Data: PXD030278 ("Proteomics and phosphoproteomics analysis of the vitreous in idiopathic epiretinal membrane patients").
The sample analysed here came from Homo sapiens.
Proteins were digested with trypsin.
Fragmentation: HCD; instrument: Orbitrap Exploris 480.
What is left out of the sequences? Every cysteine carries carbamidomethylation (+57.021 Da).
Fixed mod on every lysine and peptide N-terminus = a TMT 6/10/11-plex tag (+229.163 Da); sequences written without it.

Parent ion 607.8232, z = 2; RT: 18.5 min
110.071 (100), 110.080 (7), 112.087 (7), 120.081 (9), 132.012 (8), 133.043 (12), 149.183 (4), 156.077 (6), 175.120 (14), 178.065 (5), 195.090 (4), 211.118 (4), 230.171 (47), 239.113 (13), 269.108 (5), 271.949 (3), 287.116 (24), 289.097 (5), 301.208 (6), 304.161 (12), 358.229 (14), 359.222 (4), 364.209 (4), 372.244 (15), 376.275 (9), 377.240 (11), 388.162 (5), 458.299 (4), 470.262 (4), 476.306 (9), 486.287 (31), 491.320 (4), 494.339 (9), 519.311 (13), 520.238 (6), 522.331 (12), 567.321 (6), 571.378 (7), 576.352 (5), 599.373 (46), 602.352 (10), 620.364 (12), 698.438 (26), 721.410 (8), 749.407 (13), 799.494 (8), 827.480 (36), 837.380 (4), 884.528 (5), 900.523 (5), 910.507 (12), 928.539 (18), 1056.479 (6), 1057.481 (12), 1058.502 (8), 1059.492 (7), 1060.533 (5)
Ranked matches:
  QQLVETHM | 98%
Monoisotopic mass: 1213.6328 Da
Mass error: -0.8 ppm
Share of listed intensity explained: 56%
Bond coverage: 6 of 7
Source protein: Amyloid-beta precursor protein (APP, P05067)
Protein positions: 451-458
Species: Homo sapiens
Precursor neutral mass: 1213.632 Da
Peptide ends: one end was not made by the enzyme
Residues whose order the peaks leave open: H7-M8
Matched peaks: 287.12: y2 +HM, 388.16: y3 +T, 358.23: b1 +Q, 486.29: b2 +Q, 599.37: b3 +L, 698.44: b4 +V, 827.48: b5 +E, 928.54: b6 +T, 269.11: y2-H2O, 910.51: b6-H2O, 458.30: a2, 571.38: a3, 211.12: internal TH-CO, 239.11: internal TH, 470.26: internal QLVE, 110.07: immonium H, 230.17: cleaved tag